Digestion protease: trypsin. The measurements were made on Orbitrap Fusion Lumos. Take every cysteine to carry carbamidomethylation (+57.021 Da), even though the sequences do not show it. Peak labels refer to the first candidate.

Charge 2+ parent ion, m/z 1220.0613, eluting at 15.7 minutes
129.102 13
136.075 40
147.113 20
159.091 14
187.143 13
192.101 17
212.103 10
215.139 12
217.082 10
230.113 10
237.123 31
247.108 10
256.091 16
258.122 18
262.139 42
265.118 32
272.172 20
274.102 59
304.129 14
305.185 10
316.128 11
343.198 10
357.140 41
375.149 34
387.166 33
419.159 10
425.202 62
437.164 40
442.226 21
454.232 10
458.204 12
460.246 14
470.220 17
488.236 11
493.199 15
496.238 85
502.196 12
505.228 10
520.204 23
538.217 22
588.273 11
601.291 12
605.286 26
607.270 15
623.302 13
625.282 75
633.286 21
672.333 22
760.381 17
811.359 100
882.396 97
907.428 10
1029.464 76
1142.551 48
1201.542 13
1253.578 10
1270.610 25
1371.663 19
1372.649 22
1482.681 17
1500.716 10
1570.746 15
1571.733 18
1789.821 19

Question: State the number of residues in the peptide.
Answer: The peptide is 21 residues long.

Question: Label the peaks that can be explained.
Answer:
147.113 → y1 +K
262.139 → y2 +D
425.202 → y3 +Y
496.238 → y4 +A
625.282 → y5 +E
811.359 → y6 +W
882.396 → y7 +A
1029.464 → y8 +F
1142.551 → y9 +L
1270.610 → y10 +Q
1371.663 → y11 +T
1570.746 → y13 +AQ
265.118 → b2 +YT
437.164 → b4 +GD
538.217 → b5 +T
129.102 → y1-H2O
607.270 → y5-H2O
1253.578 → y10-NH3
1482.681 → y12-NH3
247.108 → b2-H2O
304.129 → b3-H2O
419.159 → b4-H2O
520.204 → b5-H2O
633.286 → b6-H2O
237.123 → a2
187.143 → internal-TI-CO
212.103 → internal-QT-H2O
215.139 → internal-TI
217.082 → internal-DT
230.113 → internal-QT
256.091 → internal-TGD-H2O
258.122 → internal-AW
274.102 → internal-TGD
316.128 → internal-WE
343.198 → internal-TQL
375.149 → internal-TGDT
387.166 → internal-AWE
458.204 → internal-AWEA
136.075 → imm(Y)
159.091 → imm(W)

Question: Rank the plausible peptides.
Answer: {"YTGDTISMAQTQLFAWEAYDK": "confident"}